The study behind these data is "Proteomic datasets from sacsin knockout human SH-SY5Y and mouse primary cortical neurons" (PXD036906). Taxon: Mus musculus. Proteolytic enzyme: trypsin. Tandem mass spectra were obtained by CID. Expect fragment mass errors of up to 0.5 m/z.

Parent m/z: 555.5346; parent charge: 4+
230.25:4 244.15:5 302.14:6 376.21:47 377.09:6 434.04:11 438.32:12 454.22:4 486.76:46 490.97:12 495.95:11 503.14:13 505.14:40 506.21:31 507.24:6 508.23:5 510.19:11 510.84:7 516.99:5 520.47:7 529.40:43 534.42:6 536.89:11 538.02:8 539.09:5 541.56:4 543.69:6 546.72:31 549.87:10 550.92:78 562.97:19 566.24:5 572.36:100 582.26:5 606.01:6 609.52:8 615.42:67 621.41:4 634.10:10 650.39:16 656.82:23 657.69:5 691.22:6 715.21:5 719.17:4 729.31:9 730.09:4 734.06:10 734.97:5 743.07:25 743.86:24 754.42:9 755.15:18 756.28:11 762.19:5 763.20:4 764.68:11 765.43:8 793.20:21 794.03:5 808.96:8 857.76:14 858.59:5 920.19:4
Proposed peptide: (+229.16)-IYPMGEHREDAGEEK(+229.16)
Certainty: 99%
Modified residues: a TMT 6/10/11-plex tag on the N-terminus and a TMT 6/10/11-plex tag on K15
Formula: C90[13C]8H153N23[15N]2O31S
Explained intensity: 56%
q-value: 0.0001
Source protein: Secretogranin-1 (Chgb, P16014)
Location: 170-184
Residues the ladder does not order: I1-P3, G5-E6, H7-D10
Ion assignments: y1 376.21 | y1 iso1 377.09 | y9^3 434.04 | b10^3 486.76 | y11^3 495.95 | y2 505.14 | b7^2 or b12^3 529.40 | precursor-18^4 550.92 | b13^3 or y13^3 572.36 | b14^3 615.42 | y3 634.10 | y9^2 650.39 | y4 691.22 | b10^2 729.31 | b11^2 764.68 | b12^2 793.20 | y12^2 808.96 | b13^2 or y13^2 857.76